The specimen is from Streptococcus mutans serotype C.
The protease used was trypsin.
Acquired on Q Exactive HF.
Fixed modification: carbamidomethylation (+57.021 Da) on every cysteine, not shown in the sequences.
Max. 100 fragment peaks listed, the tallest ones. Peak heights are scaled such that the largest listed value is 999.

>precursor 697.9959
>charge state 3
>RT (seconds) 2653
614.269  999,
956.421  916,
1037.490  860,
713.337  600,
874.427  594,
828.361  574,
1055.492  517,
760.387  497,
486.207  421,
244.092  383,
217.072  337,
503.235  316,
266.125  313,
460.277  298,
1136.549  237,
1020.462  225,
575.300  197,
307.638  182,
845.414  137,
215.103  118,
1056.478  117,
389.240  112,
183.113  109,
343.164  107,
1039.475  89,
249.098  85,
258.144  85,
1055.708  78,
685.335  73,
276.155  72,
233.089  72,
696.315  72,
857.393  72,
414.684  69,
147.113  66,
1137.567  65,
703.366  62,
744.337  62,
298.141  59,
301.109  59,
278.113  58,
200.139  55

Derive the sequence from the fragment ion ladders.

Precursor m/z = 697.9959, charge = 3+, neutral mass = 2090.966 Da.

y ladder, starting at 19.018 for water plus a proton, read from the C-terminus:
y1 147.113: +128.095 = K
y2 276.155: +129.042 = E
y3 389.240: +113.085 = L/I
y4 460.277: +71.037 = A
y5 575.300: +115.023 = D
y6 703.366: +128.066 = Q
y7 760.387: +57.021 = G
y8 874.427: +114.040 = N
y9 1037.490: +163.063 = Y
y10 1136.549: +99.059 = V
From the end of the y ladder to the whole peptide (MH+): 955.42 = an unread stretch

The b series goes from the N-terminus, and its starting value is a proton (1.007):
b2 266.125: +265.118 = a gap that could be H + Q
b4 486.207: +220.082 = a gap that could be G + Y
b5 614.269: +128.062 = Q
b6 713.337: +99.068 = V
b7 828.361: +115.024 = D
b8 956.421: +128.060 = Q
b9 1055.492: +99.071 = V

So far the sequence reads <265.118><220.082>QVDQVYNGQDALEK, with masses in place of the unread parts. Any L could be I.

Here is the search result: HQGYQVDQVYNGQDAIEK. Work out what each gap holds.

The gap of 265.118 is HQ, calculated 265.117.
The gap of 220.082 is GY, calculated 220.085.
The whole peptide comes to 2090.966 Da, against 2090.966 measured.

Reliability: near certain, 99%
What each peak is: y1 147.113, internal VD 215.103, internal DQ 244.092, b2-NH3 249.098, y2-H2O 258.144, b2 266.125, y2 276.155, internal YN 278.113, b5^2 307.638, internal QVD 343.164, y3 389.240, b7^2 414.684, y4 460.277, b4 486.207, y5 575.300, b5 614.269, b6-NH3 696.315, y6 703.366, b6 713.337, y7 760.387, b7 828.361, y8-NH3 857.393, y8 874.427, b8 956.421, y9-NH3 1020.462, y9 1037.490, b9 1055.492, y10 1136.549